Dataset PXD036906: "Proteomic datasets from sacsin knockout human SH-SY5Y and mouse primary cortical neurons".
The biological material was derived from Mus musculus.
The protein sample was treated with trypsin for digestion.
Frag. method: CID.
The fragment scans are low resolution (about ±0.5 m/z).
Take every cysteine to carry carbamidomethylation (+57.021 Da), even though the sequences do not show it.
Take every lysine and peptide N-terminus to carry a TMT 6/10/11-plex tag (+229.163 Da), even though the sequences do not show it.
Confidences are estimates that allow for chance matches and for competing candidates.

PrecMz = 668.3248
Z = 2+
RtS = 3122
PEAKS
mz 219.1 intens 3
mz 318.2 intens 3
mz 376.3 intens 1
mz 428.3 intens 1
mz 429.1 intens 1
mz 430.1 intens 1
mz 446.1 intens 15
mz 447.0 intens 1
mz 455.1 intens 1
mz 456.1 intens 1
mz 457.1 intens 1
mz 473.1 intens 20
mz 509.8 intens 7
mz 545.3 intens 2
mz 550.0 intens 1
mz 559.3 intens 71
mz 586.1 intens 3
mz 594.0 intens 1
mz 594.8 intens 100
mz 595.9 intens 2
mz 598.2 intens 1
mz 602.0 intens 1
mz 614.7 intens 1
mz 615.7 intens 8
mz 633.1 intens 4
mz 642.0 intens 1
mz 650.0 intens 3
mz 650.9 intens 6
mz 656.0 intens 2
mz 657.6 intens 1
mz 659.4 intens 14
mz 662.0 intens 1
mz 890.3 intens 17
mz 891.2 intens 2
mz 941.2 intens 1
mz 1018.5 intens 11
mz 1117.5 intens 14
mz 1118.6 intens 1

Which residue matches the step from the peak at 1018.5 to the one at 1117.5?
Observed 99.0, residue mass 99.1, matched to valine (V).

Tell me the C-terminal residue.
Residue: glutamate (E).

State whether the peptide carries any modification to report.
No modification to report.

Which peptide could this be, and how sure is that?
ENCTGVQVAE
ID confidence: 0.99

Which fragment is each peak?
219.1 [y2]; 318.2 [y3]; 446.1 [y4]; 447.0 [y4 M+1]; 473.1 [b2]; 545.3 [y5]; 633.1 [b3]; 659.4 [p-H2O²⁺]; 890.3 [b6]; 891.2 [b6 M+1]; 1018.5 [b7]; 1117.5 [b8]; 1118.6 [b8 M+1]

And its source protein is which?
Sodium channel regulatory subunit beta-1 (Scn1b, P97952), residues 209 to 218.

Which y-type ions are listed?
y2, y3, y4 and y5.